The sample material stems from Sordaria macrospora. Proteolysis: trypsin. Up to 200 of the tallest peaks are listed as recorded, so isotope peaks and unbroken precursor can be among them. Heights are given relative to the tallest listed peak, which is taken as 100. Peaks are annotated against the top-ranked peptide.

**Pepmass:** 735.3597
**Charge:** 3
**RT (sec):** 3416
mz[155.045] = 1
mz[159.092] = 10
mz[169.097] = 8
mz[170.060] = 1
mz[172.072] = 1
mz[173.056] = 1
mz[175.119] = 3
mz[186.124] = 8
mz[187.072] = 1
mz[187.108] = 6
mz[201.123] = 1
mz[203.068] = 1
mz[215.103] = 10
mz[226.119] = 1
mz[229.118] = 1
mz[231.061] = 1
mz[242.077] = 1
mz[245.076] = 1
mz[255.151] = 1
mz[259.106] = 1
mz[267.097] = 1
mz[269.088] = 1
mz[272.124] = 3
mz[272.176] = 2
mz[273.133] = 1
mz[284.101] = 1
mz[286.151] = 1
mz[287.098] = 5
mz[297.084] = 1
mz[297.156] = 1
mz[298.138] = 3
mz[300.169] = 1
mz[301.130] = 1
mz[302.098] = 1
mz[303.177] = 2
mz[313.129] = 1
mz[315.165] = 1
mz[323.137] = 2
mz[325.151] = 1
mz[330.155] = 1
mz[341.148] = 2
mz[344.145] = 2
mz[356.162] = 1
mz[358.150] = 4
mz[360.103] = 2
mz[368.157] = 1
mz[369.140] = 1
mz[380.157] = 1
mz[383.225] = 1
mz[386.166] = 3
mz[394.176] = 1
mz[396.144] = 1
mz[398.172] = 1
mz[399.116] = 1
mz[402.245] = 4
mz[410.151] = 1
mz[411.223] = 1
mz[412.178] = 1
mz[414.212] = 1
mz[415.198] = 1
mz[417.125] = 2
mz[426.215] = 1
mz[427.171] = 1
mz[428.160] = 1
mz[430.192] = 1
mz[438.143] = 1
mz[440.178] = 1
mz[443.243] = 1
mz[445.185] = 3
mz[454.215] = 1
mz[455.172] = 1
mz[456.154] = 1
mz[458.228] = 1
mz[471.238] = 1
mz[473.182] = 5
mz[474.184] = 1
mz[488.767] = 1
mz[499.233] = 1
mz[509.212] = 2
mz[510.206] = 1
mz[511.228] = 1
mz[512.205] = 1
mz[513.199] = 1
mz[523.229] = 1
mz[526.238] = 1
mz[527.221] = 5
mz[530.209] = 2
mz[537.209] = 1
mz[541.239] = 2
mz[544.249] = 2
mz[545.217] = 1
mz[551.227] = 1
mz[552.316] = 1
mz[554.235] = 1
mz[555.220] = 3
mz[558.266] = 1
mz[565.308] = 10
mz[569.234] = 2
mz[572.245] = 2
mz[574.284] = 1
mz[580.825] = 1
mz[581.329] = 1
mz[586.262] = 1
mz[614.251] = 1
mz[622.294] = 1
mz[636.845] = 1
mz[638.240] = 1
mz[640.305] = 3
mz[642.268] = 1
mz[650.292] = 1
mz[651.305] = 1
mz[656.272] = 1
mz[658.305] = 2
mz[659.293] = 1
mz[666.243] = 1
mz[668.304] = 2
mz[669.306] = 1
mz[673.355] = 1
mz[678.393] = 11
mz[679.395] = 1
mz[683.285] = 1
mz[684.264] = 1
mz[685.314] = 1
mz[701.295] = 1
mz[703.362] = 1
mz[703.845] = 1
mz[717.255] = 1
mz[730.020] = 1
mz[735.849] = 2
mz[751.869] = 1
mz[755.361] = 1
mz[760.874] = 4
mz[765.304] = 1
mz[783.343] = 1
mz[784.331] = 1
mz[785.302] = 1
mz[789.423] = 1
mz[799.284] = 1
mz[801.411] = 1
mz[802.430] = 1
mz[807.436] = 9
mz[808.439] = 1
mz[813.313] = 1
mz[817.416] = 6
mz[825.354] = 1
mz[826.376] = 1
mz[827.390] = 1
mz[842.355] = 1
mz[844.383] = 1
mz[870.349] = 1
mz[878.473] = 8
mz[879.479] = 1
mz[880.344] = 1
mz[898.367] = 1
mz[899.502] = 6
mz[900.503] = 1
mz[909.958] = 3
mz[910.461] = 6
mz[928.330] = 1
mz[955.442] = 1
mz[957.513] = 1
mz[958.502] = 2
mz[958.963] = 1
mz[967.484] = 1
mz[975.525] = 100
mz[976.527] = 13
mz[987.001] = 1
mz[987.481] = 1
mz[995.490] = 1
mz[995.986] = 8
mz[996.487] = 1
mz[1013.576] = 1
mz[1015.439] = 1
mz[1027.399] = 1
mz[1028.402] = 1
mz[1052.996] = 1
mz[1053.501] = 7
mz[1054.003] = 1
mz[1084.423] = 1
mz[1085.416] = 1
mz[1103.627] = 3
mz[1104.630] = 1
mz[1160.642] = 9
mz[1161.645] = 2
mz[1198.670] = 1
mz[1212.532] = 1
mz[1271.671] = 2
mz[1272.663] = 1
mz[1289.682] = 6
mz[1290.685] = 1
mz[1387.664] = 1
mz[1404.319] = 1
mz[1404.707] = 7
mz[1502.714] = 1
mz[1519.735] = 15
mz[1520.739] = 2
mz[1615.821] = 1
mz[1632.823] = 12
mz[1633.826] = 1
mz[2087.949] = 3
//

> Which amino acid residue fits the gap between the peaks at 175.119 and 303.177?
Observed difference: 128.058. Matching residue: glutamine (Q). Residue mass: 128.059.

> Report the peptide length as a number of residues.
Length: 19 residues.

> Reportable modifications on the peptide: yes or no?
No reportable modification.

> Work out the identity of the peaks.
y1 at 175.119 | y2 at 303.177 | y3 at 402.245 | y4 at 565.308 | y5 at 678.393 | y6 at 807.436 | y7 at 878.473 | y8 at 975.525 | y9 at 1103.627 | y9++ at 552.316 | y10 at 1160.642 | y10++ at 580.825 | y11 at 1289.682 | y12 at 1404.707 | y13 at 1519.735 | y14 at 1632.823 | y15++ at 909.958 | y17++ at 995.490 | y18++ at 1052.996 | b2 at 215.103 | b3 at 272.124 | b4 at 386.166 | b5 at 572.245 | y2-NH3 at 286.151 | y6-H2O at 789.423 | y8-H2O at 957.513 | y8-NH3 at 958.502 | y11-H2O at 1271.671 | y13-NH3 at 1502.714 | y18-NH3 at 2087.949 | b4-H2O at 368.157 | b4-NH3 at 369.140 | b5-H2O at 554.235 | b5-NH3 at 555.220 | b6-NH3 at 668.304 | b9-NH3 at 1027.399 | b10-NH3 at 1084.423 | a2 at 187.108 | a5 at 544.249 | internal PA at 169.097 | internal GN at 172.072 | internal DG at 173.056 | internal GK at 186.124 | internal EG at 187.072 | internal LD-CO at 201.123 | internal DD-CO at 203.068 | internal LD at 229.118 | internal DD at 231.061 | internal DE at 245.076 | internal WL-CO at 272.176 | internal NW-CO at 273.133 | internal DGN at 287.098 | internal EGK-H2O at 297.156 | internal PAE at 298.138 | internal WL at 300.169 | internal NW at 301.130 | internal DEG at 302.098 | internal EGK at 315.165 | internal LDD at 344.145 | internal GNW at 358.150 | internal DDE at 360.103 | internal PAEL at 411.223 | internal NWL at 414.212 | internal WLD at 415.198 | internal DDEG at 417.125 | internal DEGK at 430.192 | internal GNWL at 471.238 | internal PAELY at 574.284 | internal PAELYV at 673.355 | W immonium at 159.092 | b6-NH3 13C at 669.306 | y5 13C at 679.395 | y6 13C at 808.439 | y7 13C at 879.479 | y8 13C at 976.527 | b9-NH3 13C at 1028.402 | y9 13C at 1104.630 | y10 13C at 1161.645 | y11 13C at 1290.685 | y13 13C at 1520.739 | y14 13C at 1633.826

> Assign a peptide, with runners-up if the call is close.
VDGNWLDDEGKPAELYVQR (99%)

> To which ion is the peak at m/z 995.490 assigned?
What appears at m/z 995.490 is y17++, namely the last 17 residues (GNWLDDEGKPAELYVQR), charge 2+.

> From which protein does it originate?
Uncharacterized protein (SMACR_05521, A0A8S8ZW50), residues 309 to 327.

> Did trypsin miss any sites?
Missed cleavages: none.